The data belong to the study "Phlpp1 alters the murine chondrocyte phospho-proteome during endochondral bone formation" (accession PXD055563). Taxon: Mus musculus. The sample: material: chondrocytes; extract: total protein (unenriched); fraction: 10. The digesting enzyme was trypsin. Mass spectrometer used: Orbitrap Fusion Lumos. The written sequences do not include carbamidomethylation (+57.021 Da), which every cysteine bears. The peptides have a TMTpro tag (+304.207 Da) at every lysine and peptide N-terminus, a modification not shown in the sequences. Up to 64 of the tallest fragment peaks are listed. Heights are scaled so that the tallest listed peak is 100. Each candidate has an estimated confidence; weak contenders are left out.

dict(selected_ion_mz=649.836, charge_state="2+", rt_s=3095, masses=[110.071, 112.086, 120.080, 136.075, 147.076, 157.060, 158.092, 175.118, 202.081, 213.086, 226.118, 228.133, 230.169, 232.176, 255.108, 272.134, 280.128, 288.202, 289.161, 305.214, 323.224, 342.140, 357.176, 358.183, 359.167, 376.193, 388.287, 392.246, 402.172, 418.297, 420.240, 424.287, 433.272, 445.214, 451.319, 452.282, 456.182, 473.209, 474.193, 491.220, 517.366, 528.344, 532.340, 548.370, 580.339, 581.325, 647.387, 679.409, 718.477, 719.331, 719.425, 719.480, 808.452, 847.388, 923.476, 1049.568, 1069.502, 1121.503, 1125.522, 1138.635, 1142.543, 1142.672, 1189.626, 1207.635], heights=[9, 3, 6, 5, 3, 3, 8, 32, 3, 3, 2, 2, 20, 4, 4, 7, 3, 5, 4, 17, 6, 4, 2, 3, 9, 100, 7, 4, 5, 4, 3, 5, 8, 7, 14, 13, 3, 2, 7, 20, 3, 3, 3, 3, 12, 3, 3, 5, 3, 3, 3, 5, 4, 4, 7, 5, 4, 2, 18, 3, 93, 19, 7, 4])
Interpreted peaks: 175.118 = y1 +R, 289.161 = y2 +N, 376.193 = y3 +S, 491.220 = y4 +N[Deamidated], 719.331 = y6 +VE, 847.388 = y7 +Q, 452.282 = b1 +F, 580.339 = b2 +Q, 679.409 = b3 +V, 808.452 = b4 +E, 923.476 = b5 +N[Deamidated], 158.092 = y1-NH3, 272.134 = y2-NH3, 358.183 = y3-H2O, 359.167 = y3-NH3, 473.209 = y4-H2O, 474.193 = y4-NH3, 424.287 = a1, 202.081 = int. SN, 228.133 = int. QV, 357.176 = int. QVE, 112.086 = imm(R-NH3), 120.080 = imm(F), 305.214 = whole tag
Match: FQVEN[Deamidated]SNR 0.99
Mods: deamidation on N5
Elemental formula: C49[13C]7H88N14[15N]2O19
Neutral mass: 1297.657 Da